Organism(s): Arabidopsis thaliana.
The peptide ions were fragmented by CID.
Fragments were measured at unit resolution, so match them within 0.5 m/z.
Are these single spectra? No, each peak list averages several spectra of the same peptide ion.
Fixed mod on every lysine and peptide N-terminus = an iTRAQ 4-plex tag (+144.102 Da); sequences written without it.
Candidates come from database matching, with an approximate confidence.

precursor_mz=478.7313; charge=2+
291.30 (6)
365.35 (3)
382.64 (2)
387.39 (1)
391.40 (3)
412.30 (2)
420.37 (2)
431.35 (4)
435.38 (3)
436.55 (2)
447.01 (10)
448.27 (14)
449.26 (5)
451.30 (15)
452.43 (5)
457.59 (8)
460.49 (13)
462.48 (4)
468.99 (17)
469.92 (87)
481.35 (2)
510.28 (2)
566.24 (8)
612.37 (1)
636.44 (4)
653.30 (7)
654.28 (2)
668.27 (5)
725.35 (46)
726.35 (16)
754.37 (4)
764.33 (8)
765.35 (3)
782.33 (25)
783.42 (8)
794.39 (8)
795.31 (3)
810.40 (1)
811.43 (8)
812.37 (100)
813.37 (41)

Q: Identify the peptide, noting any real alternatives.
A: SGGYGSER (99%)

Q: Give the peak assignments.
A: y4 (448.27) | y6 (668.27) | y7 (725.35) | b5 (566.24) | b6 (653.30) | b7 (782.33) | b7-H2O (764.33) | a7 (754.37) | precursor-H2O 2+ (469.92) | y4 isotope (449.26) | b6 isotope (654.28) | y7 isotope (726.35) | b7-H2O isotope (765.35) | b7 isotope (783.42)